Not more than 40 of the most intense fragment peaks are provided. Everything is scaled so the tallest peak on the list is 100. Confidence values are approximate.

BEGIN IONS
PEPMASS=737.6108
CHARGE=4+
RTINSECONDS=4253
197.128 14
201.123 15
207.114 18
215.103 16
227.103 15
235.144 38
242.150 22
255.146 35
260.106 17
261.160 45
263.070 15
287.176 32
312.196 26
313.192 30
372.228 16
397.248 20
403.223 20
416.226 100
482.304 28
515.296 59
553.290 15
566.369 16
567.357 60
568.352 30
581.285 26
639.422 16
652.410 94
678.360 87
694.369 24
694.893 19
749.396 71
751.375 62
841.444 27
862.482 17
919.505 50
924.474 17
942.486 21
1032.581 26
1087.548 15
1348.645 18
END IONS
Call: VC(cam)LAHLFTYQDFDM(ox)GTLGLAYVGSPR
Confidence: very strong
Theoretical neutral mass: 2946.4044 Da; Mass error: +3.3 ppm; Explained intensity: 55%; Taxon: Homo sapiens; Precursor neutral mass: 2946.414 Da; Order taken from the database: V1-C2, L3-H5, Q10-D11, F12-T16, G23-R26
Explained peaks: 416.226 y4 | 678.360 y6 | 749.396 y7 | 515.296 y5 | 919.505 y9 | 261.160 internal LF | 255.146 y2-NH3 | 841.444 b7 | 1032.581 y10 | 581.285 b5 | 694.369 b6 | 242.150 internal GLA | 942.486 b8 | 1348.645 b11 | 924.474 b8-H2O | 260.106 b2 | 862.482 y8 | 263.070 internal DM(ox) | 553.290 b9++ | 1087.548 b9-H2O

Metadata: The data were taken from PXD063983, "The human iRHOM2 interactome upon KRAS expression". The specimen is from Homo sapiens. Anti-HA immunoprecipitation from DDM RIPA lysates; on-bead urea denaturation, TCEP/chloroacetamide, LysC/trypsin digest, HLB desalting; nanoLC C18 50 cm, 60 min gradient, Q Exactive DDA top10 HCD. Sample conditions: material: cells (anti-HA immunoprecipitate); genotype: HA-iRhom2 wild type; treatment: GFP control; medium: DMEM high glucose with 10% FBS; extract: anti-HA pull-down, on-bead tryptic digest. Enzyme used for proteolysis: trypsin. MS instrument: Q Exactive | fragmentation: HCD.